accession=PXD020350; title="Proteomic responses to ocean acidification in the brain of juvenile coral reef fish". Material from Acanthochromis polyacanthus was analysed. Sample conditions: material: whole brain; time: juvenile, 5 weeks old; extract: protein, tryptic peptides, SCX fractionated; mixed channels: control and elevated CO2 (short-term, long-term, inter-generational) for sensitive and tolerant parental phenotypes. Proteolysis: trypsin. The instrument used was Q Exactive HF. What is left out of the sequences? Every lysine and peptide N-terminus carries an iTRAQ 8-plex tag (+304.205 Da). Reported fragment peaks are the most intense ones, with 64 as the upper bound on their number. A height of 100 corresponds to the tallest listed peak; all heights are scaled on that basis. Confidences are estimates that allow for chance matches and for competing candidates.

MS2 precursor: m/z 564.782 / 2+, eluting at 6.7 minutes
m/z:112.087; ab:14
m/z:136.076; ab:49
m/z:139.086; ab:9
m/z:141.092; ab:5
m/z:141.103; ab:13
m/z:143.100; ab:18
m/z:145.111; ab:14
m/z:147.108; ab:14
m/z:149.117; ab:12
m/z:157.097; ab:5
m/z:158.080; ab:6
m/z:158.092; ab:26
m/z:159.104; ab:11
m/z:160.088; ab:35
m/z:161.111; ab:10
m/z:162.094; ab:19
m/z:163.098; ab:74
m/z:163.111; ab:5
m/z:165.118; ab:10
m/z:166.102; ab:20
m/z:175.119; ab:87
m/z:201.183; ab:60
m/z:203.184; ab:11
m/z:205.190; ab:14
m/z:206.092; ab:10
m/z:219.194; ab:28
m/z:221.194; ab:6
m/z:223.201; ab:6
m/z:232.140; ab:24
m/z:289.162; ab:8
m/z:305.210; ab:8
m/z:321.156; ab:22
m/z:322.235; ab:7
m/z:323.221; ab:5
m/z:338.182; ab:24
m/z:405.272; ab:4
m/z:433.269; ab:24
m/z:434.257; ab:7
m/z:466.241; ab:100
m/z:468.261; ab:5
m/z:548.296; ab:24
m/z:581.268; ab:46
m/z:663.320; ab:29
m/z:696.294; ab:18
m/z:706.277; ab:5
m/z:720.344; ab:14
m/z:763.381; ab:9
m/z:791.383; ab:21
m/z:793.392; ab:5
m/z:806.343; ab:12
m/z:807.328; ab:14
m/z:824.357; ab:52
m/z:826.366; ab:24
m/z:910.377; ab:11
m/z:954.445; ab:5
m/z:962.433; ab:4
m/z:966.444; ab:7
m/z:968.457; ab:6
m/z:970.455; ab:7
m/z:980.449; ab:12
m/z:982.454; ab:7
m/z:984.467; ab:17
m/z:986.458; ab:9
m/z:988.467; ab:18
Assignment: QDDGAYR, 99%
PTMs: only the fixed ones
Molecular formula: C40[13C]7H73N14[15N]O17
Calculated monoisotopic mass: 1127.5514 Da
Share of listed intensity explained: 43%
Cleavages seen: 6 of 6
Source protein: Catenin beta 1 (A0A3Q1EL19)
Position in protein: 704-710
Measured neutral mass: 1127.549 Da
Assigned peaks:
- 175.119: y1
- 338.182: y2
- 466.241: y4
- 581.268: y5
- 696.294: y6
- 433.269: b1
- 548.296: b2
- 663.320: b3
- 720.344: b4
- 791.383: b5
- 954.445: b6
- 158.092: y1-NH3
- 321.156: y2-NH3
- 405.272: a1
- 112.087: immonium R-NH3
- 136.076: immonium Y
- 305.210: intact tag